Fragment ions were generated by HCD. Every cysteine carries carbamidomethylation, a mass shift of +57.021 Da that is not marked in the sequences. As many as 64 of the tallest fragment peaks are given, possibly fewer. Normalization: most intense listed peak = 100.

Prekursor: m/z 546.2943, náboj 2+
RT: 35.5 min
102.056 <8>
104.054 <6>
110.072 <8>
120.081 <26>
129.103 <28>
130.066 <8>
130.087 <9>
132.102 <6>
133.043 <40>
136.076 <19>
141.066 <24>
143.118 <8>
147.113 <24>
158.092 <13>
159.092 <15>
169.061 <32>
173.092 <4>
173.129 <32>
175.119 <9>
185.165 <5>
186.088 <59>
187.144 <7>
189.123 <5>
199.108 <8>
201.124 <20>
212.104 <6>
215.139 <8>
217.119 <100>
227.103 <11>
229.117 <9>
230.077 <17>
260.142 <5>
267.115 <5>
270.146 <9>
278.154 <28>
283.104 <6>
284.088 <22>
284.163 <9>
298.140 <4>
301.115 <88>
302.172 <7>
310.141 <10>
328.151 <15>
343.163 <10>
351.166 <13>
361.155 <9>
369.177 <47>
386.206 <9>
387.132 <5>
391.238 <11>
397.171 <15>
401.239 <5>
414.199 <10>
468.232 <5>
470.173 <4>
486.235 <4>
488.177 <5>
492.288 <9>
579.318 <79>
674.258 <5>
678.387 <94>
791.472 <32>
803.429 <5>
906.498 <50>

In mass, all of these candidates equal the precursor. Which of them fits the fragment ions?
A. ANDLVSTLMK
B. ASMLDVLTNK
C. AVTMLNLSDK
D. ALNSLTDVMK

A - ANDLVSTLMK.

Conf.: firm, 99%
Fragment annotation: 147.113 is y1+; 278.154 is y2+; 391.238 is y3+; 492.288 is y4+; 579.318 is y5+; 678.387 is y6+; 791.472 is y7+; 906.498 is y8+; 186.088 is b2+; 301.115 is b3+; 414.199 is b4+; 129.103 is y1-H2O+; 130.087 is y1-NH3+; 260.142 is y2-H2O+; 169.061 is b2-NH3+; 283.104 is b3-H2O+; 284.088 is b3-NH3+; 397.171 is b4-NH3+; 158.092 is a2+; 386.206 is a4+; 187.144 is internal-TL-CO; 201.124 is internal-DL-CO; 215.139 is internal-TL; 229.117 is internal-DL; 230.077 is internal-ND; 284.163 is internal-STL-H2O; 302.172 is internal-STL; 343.163 is internal-NDL; 401.239 is internal-LVST; 104.054 is Imm-M